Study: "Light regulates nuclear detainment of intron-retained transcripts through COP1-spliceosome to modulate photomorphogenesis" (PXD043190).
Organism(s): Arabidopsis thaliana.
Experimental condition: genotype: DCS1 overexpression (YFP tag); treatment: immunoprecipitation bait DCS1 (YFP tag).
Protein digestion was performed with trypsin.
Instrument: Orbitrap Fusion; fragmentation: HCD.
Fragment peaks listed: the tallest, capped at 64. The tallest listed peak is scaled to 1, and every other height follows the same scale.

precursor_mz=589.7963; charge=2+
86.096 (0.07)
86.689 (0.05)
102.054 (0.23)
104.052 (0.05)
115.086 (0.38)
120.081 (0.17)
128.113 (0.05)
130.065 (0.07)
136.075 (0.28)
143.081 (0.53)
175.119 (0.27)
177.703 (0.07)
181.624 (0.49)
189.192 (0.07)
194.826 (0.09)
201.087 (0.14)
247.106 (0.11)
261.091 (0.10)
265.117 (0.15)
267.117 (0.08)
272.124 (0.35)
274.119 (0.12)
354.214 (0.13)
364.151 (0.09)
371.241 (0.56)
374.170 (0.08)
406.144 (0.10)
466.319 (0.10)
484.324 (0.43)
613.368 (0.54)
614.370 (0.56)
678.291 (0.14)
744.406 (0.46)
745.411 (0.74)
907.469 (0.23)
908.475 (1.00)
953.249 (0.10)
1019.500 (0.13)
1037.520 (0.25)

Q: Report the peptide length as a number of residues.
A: 10 amino acid residues.

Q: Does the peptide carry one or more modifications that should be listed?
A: No, nothing to report.

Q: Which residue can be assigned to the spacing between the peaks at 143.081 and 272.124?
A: Peak-to-peak difference 129.043; matches glutamate (E), residue mass 129.043.

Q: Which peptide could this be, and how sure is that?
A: AAEYMEIPVR [very high]

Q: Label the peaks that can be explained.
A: 86.096 = imm(L/I), 102.054 = imm(E), 104.052 = imm(M), 115.086 = a2, 136.075 = imm(Y), 143.081 = b2, 175.119 = y1, 201.087 = int(AE), 261.091 = int(ME), 272.124 = b3, 354.214 = y3-NH3, 364.151 = int(AEY), 371.241 = y3, 484.324 = y4, 613.368 = y5, 744.406 = y6, 907.469 = y7

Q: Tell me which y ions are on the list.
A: y1, y3, y4, y5, y6 and y7.

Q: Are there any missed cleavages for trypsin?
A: None present.

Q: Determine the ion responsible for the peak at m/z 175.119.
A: Ion y1 is the peak at m/z 175.119: the last residue (R), charge 1+.

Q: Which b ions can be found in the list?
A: b2 and b3.